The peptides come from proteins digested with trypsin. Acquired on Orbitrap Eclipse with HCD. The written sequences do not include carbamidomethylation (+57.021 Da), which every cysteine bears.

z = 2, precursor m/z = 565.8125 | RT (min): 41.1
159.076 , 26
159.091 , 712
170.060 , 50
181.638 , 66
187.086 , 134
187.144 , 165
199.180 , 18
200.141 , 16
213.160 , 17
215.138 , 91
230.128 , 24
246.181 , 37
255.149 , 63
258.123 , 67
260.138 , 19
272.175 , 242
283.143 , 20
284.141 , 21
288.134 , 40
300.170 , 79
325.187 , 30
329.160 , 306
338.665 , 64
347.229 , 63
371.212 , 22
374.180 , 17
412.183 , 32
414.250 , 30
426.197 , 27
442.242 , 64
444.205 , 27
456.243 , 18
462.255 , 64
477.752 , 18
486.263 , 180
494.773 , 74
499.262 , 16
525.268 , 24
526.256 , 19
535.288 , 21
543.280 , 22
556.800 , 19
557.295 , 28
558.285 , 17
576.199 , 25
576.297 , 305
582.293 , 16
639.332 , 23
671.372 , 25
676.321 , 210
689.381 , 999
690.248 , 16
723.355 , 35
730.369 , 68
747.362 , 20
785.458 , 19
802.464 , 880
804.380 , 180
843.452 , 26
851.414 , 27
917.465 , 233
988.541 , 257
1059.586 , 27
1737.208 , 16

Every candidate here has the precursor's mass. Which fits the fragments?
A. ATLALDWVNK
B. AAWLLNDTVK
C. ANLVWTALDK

B, i.e. AAWLLNDTVK. The matched b and y ions number 1 for A, 11 for B and 1 for C.

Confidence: 99%
Ion assignments:
y(2) 246.181
y(3) 347.229
y(4) 462.255
y(5) 576.297
y(6) 689.381
y(7) 802.464
y(8) 988.541
y(8)(2+) 494.773
y(9) 1059.586
b(3) 329.160
b(4) 442.242
y(5)-H2O 558.285
y(6)-H2O 671.372
y(8)-NH3(2+) 486.263
a(4) 414.250
parent-H2O(2+) 556.800
parent-NH3(2+) 557.295
AW-CO internal 230.128
AW internal 258.123
WL-CO internal 272.175
WL internal 300.170
LNDT internal 444.205
LLND internal 456.243
immonium W 159.091